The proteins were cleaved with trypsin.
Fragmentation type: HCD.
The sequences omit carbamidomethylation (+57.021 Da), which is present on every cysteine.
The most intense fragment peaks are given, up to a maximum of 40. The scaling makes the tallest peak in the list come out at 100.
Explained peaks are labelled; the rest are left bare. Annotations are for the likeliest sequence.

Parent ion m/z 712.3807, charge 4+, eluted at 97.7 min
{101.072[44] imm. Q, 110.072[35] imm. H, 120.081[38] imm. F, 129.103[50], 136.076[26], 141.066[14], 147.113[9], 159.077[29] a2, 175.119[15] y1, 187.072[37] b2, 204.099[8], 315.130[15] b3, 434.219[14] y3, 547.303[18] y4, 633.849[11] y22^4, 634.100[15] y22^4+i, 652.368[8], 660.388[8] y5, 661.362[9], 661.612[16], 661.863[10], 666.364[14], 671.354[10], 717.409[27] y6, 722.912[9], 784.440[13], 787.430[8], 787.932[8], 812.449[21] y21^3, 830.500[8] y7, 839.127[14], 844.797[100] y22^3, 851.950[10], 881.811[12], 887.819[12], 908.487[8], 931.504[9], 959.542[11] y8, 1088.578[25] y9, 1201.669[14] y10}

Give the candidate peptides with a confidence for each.
GEQPPFRPSLALQSHLEELGLLMQR 0.99